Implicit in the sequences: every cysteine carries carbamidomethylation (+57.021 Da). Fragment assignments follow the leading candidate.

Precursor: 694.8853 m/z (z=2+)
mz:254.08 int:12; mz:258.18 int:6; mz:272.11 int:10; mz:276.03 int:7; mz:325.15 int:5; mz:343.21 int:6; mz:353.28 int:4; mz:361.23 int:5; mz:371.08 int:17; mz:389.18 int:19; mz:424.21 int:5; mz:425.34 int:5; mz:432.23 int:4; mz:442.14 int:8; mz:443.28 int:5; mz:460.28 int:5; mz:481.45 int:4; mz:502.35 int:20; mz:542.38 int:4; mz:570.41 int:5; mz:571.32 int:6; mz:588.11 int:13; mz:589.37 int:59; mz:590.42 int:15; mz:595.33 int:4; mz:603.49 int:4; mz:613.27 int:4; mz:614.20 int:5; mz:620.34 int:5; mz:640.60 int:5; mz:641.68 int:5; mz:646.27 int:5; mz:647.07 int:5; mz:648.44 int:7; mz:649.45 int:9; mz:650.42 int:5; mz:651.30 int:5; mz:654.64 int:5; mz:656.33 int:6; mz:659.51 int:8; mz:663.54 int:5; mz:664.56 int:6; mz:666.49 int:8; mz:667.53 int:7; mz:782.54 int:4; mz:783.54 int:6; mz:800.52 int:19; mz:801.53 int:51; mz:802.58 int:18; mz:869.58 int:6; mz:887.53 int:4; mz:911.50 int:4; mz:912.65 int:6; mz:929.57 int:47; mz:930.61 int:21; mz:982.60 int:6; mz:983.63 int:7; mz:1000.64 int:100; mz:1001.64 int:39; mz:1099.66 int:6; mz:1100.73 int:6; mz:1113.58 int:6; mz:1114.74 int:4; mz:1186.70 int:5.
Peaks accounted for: y2-H2O at 258.18 | b3-H2O at 272.11 | y2 at 276.03 | a4 at 361.23 | b4-H2O at 371.08 | b4 or y3 at 389.18 | a5 at 432.23 | b5-H2O at 442.14 | b5 at 460.28 | y4 at 502.35 | b6 at 588.11 | y5 at 589.37 | y5 M+1 at 590.42 | b8 at 800.52 | y7 at 801.53 | y7 M+1 at 802.58 | b9 at 887.53 | y8-H2O at 911.50 | y8 at 929.57 | y8 M+1 at 930.61 | y9 at 1000.64 | y9 M+1 at 1001.64 | y10 at 1099.66 | b11 at 1113.58 | b11 M+1 at 1114.74 | y11 at 1186.70
Best hit: N(+0.98)SSVAQIVSLLEK [95%]
Chemical formula: C60H105N15O22 | Monoisotopic mass: 1387.7559 Da | Precursor mass error: +0.1 ppm | Backbone bonds with an ion: 8 of 12 | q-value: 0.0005 | Taxon: Mesomycoplasma hyopneumoniae | Observed mass: 1387.756 Da | Stretches of unproven order: N1-S2, I7-V8, E12-K13

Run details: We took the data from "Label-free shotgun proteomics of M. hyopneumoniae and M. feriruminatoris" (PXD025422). The study covers Mesomycoplasma hyopneumoniae 232 and Mycoplasma feriruminatoris. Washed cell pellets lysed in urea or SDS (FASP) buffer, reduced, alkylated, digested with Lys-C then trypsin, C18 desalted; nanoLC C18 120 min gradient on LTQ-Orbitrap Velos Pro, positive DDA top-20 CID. The sample: strain: 232; material: cells; medium: Hayflick medium without glucose with 0.5% sodium pyruvate; time: 48 h growth. The sample was digested using trypsin. Instrument and fragmentation method: LTQ Orbitrap Velos, CID. Expect fragment mass errors of up to 0.5 m/z.